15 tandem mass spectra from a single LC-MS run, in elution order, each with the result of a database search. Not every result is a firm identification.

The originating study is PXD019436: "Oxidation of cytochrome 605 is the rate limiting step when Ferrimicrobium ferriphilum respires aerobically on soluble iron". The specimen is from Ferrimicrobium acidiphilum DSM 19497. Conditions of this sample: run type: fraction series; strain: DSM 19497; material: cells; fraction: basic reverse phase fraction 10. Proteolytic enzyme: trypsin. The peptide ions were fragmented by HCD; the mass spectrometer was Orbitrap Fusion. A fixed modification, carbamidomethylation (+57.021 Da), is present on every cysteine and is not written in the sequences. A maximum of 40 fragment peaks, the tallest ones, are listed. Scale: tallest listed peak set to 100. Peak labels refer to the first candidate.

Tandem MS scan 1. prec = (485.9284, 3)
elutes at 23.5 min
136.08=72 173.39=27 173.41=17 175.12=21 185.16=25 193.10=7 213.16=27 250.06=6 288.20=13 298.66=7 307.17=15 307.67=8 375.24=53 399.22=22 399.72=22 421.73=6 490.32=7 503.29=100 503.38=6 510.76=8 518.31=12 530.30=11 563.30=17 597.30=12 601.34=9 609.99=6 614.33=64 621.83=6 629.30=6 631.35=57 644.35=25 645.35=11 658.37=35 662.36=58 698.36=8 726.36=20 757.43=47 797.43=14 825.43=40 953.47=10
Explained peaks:
Imm-Y 136.08
y1 175.12
y2 288.20
y5-H2O²⁺ 307.17
y5-NH3²⁺ 307.67
y3 375.24
a5 490.32
y4 503.29
b5 518.31
internal PHALSG 563.30
y5-NH3 614.33
y5 631.35
b7-H2O 644.35
b7 662.36
a8 797.43
b8 825.43
b9 953.47
Call: VPHALSGYQQSLR
Confidence: very strong
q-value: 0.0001

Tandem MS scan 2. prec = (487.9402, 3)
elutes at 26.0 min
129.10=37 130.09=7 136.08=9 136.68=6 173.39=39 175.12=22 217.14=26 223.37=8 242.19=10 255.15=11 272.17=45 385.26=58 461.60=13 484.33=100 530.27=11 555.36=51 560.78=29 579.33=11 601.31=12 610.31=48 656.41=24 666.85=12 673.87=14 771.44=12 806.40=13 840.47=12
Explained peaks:
y1 175.12
b2 242.19
y2-NH3 255.15
y2 272.17
y3 385.26
y4 484.33
y5 555.36
y6 656.41
y7 771.44
y8-H2O 840.47
Call: IKFSQSDTAVIPR
Confidence: very strong
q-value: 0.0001

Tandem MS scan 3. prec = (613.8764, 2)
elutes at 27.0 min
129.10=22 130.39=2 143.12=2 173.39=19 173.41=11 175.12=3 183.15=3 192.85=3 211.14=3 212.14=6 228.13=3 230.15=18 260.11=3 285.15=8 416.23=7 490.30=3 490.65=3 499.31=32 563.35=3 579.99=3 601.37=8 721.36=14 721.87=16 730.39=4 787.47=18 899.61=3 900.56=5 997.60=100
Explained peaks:
y1 175.12
internal PL-CO 183.15
internal PL 211.14
b2-H2O 212.14
b2 230.15
y9-H2O²⁺ 490.30
y9²⁺ 499.31
y10²⁺ 563.35
y5 601.37
y7 787.47
y8 900.56
y9 997.60
Call: TKPLSVIALER
Confidence: very strong
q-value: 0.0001

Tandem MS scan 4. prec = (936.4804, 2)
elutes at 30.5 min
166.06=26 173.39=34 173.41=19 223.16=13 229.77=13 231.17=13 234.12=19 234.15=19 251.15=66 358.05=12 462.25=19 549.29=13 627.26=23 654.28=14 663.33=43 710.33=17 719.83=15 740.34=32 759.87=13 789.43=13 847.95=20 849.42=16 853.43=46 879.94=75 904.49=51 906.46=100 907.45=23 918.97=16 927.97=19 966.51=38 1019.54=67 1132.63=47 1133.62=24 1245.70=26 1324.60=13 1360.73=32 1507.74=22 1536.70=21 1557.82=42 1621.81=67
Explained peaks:
a2 223.16
y2 234.15
b2 251.15
y4 462.25
y5 549.29
b5 627.26
y6 663.33
b6 740.34
b7-CH4SO 789.43
y8 849.42
b7 853.43
y16²⁺ 879.94
p-CH4SO²⁺ 904.49
y9 906.46
p-NH3²⁺ 927.97
b8 966.51
y10 1019.54
y11 1132.63
y12 1245.70
y13 1360.73
y15-CH4SO 1557.82
y15 1621.81
Call: IHNM[+15.9949]DLLLGSVNSDLSK
Confidence: very strong
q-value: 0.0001

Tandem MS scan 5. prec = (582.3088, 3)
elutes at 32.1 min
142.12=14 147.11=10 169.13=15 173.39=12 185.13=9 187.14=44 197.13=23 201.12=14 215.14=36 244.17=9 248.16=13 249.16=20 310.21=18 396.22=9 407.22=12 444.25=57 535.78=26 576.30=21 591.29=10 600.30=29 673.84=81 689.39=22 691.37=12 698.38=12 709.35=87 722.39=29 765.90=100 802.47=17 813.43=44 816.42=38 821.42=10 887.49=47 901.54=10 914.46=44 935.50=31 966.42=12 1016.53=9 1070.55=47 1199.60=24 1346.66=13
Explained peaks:
y1 147.11
internal LA 185.13
a2 187.14
b2-H2O 197.13
internal VT 201.12
b2 215.14
y2 248.16
b3-H2O 310.21
y10²⁺ 535.78
p-H2O³⁺ 576.30
y11-H2O²⁺ 591.29
y11²⁺ 600.30
y12²⁺ 673.84
y6 698.38
y13²⁺ 709.35
y14²⁺ 765.90
y15²⁺ 816.42
y8 914.46
y10 1070.55
y11 1199.60
y12 1346.66
Call: LTLAFEGVTDHEALTK
Confidence: very strong
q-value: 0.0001

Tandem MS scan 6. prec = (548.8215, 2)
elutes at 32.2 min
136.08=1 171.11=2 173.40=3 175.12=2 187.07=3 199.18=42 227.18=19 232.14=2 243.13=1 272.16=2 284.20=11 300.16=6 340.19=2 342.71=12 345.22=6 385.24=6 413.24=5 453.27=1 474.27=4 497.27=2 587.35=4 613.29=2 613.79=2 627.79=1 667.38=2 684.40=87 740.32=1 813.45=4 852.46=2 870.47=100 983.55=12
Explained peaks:
internal LG 171.11
y1 175.12
internal GE 187.07
a2 199.18
b2 227.18
y2 232.14
internal LE 243.13
b3 284.20
internal LGE 300.16
internal EPL 340.19
y6²⁺ 342.71
y3 345.22
a4 385.24
b4 413.24
internal PLEI 453.27
y4 474.27
y5 587.35
y6-NH3 667.38
y6 684.40
y7 813.45
y8-H2O 852.46
y8 870.47
y9 983.55
Call: LLGEPLEIGR
Confidence: very strong
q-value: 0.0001

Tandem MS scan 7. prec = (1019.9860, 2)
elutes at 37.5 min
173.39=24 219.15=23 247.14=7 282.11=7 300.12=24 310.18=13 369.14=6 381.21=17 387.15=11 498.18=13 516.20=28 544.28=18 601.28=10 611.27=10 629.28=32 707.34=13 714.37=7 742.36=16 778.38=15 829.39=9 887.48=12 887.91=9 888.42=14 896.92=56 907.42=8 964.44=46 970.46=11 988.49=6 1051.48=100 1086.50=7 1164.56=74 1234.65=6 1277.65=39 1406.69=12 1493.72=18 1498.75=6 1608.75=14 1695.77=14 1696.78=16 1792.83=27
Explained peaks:
a2 219.15
b2 247.14
internal PSD-H2O 282.11
internal PSD 300.12
y2 310.18
y3 381.21
internal PSDS 387.15
internal PSDSE 516.20
y4 544.28
internal PSDSEL 629.28
y5 707.34
y6 778.38
y16-H2O²⁺ 887.91
y16²⁺ 896.92
y7 907.42
y8 964.44
y17²⁺ 970.46
b9 988.49
y9 1051.48
y10 1164.56
y11 1277.65
y12 1406.69
y13 1493.72
y14 1608.75
y15 1695.77
y15 iso1 1696.78
y16 1792.83
Call: VFPSDSELLSGEAYYAYK
Confidence: very strong
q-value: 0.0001

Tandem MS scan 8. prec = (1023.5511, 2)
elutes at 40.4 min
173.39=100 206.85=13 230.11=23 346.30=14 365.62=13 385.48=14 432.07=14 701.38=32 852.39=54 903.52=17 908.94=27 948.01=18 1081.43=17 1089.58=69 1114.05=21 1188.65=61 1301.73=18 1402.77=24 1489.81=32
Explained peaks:
y8 903.52
y10 1089.58
y11 1188.65
y12 1301.73
y13 1402.77
y14 1489.81
Call: VTGGLESTIVGESEILSQVK
Confidence: strong
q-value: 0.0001

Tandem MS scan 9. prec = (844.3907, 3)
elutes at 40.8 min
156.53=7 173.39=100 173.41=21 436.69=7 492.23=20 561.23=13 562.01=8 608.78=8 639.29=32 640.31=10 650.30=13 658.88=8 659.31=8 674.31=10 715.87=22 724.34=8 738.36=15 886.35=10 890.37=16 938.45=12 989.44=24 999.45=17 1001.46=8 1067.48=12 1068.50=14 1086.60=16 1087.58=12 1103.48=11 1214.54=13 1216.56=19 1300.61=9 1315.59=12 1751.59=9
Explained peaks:
b8-H2O²⁺ 436.69
y4 492.23
b11²⁺ 608.78
y5 639.29
b12-H2O²⁺ 650.30
b12²⁺ 659.31
b13-NH3²⁺ 724.34
y6 738.36
b8 890.37
y8 938.45
b9 989.44
y9 1067.48
b10 1103.48
y10 1214.54
b11 1216.56
y11 1315.59
Call: RGEDMETAVNLTFEEAVFGCQK
Confidence: strong
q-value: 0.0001

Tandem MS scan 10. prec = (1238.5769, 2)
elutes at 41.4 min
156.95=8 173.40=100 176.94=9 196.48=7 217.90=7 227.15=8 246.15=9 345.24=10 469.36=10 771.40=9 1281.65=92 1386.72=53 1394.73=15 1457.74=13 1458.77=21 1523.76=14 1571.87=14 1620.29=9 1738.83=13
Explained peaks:
y2 246.15
y11 1281.65
y12 1394.73
y13 1523.76
y15 1738.83
Call: SM[+15.9949]GNFGQNTEIPVFTEALYDAR
Confidence: weak

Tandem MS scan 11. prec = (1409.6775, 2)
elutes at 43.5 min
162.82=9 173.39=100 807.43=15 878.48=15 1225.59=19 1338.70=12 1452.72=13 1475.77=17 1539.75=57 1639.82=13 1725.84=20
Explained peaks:
y7 807.43
y8 878.48
y11 1225.59
y12 1338.70
y13 1452.72
y14 1539.75
y16 1725.84
Call: FVSTDVVDETSVSNLM[+15.9949]AEASEFGVIR
Confidence: strong
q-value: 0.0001

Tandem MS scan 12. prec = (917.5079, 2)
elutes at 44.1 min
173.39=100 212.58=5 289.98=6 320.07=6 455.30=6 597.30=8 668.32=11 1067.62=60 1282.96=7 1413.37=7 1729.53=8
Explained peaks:
b6 597.30
b7 668.32
y10 1067.62
Call: [-17.0265]-QVSIGEAVPGEQVLLVGR
Confidence: weak

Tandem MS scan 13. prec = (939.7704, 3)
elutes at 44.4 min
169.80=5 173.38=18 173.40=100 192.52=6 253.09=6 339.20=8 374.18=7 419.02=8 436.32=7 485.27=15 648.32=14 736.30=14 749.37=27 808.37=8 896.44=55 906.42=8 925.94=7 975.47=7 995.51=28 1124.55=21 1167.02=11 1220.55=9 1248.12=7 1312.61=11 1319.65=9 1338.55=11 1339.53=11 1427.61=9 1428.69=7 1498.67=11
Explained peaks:
b4-H2O 339.20
b5 485.27
y6 648.32
internal PSCYLD 736.30
y7 749.37
y8 896.44
y9 995.51
y10 1124.55
y21²⁺ 1167.02
b11 1220.55
y12 1312.61
b12 1319.65
y13 1427.61
y14 1498.67
Call: GVSLQPSCYLDVADGMEVFTESDAVK
Confidence: strong
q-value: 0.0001

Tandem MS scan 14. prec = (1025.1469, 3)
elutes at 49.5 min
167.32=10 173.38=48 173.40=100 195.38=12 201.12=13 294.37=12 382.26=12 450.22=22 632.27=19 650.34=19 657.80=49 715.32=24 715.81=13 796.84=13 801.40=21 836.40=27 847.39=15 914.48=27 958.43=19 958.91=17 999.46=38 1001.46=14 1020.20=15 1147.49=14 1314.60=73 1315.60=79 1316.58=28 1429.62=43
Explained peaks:
a2 201.12
y4 450.22
y6 650.34
y12²⁺ 657.80
y13²⁺ 715.32
b8 801.40
y8 836.40
b9 914.48
y19²⁺ 958.43
y9 999.46
y12 1314.60
y12 iso1 1315.60
y13 1429.62
Call: DLISSVDALMLTGGGDVDPAM[+15.9949]YGETVSSEK
Confidence: strong
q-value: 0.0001

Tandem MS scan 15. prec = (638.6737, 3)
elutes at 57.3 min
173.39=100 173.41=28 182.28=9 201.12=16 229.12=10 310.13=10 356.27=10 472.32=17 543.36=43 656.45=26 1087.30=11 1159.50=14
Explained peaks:
a2 201.12
b2 229.12
y4 472.32
y5 543.36
y6 656.45
b10 1159.50
Call: DISEEVEIDEVIAALIR
Confidence: strong
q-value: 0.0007